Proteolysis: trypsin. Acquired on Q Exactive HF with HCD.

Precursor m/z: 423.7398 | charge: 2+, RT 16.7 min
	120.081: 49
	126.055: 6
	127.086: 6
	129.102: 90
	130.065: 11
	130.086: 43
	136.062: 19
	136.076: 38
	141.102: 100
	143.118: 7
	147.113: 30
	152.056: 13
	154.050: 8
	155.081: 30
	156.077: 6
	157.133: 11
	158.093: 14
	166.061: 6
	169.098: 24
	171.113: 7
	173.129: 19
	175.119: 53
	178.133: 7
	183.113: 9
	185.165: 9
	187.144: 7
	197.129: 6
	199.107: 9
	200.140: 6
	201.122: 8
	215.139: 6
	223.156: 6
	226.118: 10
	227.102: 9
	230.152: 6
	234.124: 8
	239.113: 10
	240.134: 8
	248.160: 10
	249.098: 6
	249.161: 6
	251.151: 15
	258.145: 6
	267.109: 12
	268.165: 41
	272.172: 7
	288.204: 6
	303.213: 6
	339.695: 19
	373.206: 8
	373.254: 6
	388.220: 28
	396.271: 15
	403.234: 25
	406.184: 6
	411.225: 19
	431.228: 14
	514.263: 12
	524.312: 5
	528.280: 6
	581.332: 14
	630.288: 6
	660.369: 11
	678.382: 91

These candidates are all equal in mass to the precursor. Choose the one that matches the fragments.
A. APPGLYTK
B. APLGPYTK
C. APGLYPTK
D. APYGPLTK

A. Matched b and y ions stand at 9 for A, 7 for B, 7 for C and 6 for D.

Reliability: secure
Interpreted peaks: 129.102 [y1-H2O]; 130.086 [y1-NH3]; 136.076 [immonium Y]; 141.102 [a2]; 147.113 [y1]; 169.098 [b2]; 230.152 [y2-H2O]; 248.160 [y2]; 268.165 [internal PGL]; 339.695 [y6++]; 388.220 [y7++]; 411.225 [y3]; 431.228 [internal PGLY]; 524.312 [y4]; 528.280 [internal PPGLY]; 581.332 [y5]; 660.369 [y6-H2O]; 678.382 [y6]